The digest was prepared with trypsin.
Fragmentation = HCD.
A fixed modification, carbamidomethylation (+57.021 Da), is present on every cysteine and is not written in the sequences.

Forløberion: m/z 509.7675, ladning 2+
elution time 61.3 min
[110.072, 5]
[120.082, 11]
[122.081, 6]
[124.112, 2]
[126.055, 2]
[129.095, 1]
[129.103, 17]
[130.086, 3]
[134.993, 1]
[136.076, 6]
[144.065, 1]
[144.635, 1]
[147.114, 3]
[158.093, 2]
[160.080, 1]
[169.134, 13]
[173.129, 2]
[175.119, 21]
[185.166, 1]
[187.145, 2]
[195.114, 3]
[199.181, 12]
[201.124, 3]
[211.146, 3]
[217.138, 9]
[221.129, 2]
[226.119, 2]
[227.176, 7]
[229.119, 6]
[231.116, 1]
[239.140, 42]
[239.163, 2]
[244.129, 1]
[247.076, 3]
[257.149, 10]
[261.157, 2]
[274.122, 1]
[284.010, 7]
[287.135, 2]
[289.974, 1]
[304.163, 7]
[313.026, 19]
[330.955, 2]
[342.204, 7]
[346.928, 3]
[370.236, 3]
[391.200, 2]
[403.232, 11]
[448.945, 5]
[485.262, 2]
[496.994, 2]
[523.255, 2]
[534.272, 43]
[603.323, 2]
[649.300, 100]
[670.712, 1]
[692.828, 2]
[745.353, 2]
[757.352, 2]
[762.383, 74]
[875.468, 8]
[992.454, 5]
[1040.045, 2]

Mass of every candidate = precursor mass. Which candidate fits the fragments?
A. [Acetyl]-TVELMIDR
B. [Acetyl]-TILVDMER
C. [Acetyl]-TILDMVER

Choice C, [Acetyl]-TILDMVER.

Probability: 99%
Interpreted peaks: 175.12 y1 +R; 304.16 y2 +E; 403.23 y3 +V; 534.27 y4 +M; 649.30 y5 +D; 762.38 y6 +L; 875.47 y7 +I; 144.07 b1 +[Acetyl]-T; 257.15 b2 +I; 370.24 b3 +L; 485.26 b4 +D; 158.09 y1-NH3; 287.14 y2-NH3; 745.35 y6-NH3; 239.14 b2-H2O; 199.18 int IL-CO; 201.12 int LD-CO; 227.18 int IL; 229.12 int LD; 231.12 int MV; 247.08 int DM; 342.20 int ILD